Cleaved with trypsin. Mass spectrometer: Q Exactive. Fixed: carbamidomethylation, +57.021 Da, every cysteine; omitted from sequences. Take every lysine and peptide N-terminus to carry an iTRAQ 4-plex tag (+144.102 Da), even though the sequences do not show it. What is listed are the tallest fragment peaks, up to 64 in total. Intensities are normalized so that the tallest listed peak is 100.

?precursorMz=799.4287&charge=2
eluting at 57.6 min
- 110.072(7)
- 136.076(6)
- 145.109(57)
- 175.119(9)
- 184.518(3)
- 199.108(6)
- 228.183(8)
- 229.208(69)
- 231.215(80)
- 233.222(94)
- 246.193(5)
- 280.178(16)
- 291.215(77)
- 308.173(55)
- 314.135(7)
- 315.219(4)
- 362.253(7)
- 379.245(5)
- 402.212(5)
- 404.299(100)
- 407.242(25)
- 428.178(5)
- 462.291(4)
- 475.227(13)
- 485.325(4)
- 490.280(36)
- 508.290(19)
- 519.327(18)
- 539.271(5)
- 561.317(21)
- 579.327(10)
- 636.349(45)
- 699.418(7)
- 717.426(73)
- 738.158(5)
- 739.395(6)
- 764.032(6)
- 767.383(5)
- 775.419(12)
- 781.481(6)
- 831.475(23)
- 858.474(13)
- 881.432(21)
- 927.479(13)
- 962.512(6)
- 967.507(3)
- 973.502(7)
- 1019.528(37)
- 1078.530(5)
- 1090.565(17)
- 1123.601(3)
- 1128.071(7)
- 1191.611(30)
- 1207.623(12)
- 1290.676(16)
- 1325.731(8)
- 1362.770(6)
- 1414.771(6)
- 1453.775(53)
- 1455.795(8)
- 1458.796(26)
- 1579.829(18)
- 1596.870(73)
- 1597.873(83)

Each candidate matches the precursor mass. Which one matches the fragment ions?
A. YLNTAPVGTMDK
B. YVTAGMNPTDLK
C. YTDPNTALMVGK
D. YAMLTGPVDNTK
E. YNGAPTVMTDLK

The answer is YVTAGMNPTDLK, option B. Looking at matched b and y ions, we get 5 for A, 17 for B, 3 for C, 3 for D and 5 for E.

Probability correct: 99%
Assignments:
- y2, 404.299
- y1, 291.215
- y5, 717.426
- whole tag, 145.109
- b1, 308.173
- b5, 636.349
- y8, 1019.528
- b3-H2O, 490.280
- y10, 1191.611
- b2, 407.242
- y6, 831.475
- b4-H2O, 561.317
- b7, 881.432
- b3, 508.290
- y3, 519.327
- y9, 1090.565
- a1, 280.178
- y11, 1290.676
- b4, 579.327
- internal-PTD, 314.135
- y5-H2O, 699.418
- imm Y, 136.076
- internal-PT, 199.108
- y7, 962.512
- a6, 739.395
- b6, 767.383
- a2, 379.245
- internal-NPTD, 428.178